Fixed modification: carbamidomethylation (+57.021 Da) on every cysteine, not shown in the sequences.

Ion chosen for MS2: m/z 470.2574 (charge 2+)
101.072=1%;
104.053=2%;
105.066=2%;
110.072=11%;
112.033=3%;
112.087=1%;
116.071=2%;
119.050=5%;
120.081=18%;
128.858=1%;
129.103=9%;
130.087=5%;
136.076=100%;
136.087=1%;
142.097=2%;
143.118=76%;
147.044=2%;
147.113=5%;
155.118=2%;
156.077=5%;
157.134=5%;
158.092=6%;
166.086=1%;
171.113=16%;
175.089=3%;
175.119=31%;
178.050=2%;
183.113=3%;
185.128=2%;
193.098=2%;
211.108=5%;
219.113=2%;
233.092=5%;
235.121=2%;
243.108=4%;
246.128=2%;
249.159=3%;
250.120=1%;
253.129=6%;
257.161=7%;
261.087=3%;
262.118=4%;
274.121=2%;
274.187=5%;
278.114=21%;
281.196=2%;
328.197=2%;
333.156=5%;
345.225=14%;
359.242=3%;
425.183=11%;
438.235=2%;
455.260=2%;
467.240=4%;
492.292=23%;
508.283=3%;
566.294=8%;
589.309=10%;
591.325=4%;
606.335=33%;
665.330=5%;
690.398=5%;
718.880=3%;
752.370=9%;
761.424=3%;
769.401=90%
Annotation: y_1 at 175.119; y_2 at 274.187; y_3 at 345.225; y_4 at 492.292; y_5 at 606.335; y_6 at 769.401; b_2 at 171.113; y_1-NH3 at 158.092; y_2-NH3 at 257.161; y_3-NH3 at 328.197; y_5-NH3 at 589.309; y_6-NH3 at 752.370; a_2 at 143.118; internal-FA at 219.113; internal-YN-CO at 250.120; internal-NF at 262.118; internal-YN at 278.114; internal-NFA at 333.156; internal-YNF at 425.183; Imm-R-NH3 at 112.087; Imm-F at 120.081; Imm-Y at 136.076
Proposed sequence: AVYNFAVR, 99%
Modified residues: none | Chemical formula: C44H66N12O11 | Theoretical neutral mass: 938.4974 Da | Error: +3.0 ppm | Backbone bonds with an ion: 6 of 7 | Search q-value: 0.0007 | Order not fixed by the main ion series: A1-V2

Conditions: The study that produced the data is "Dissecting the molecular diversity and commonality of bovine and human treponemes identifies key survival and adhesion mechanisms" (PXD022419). Recorded for this sample: organism: Treponema pedis; material: cell pellet. enzyme=trypsin. The instrument in this experiment was Q Exactive.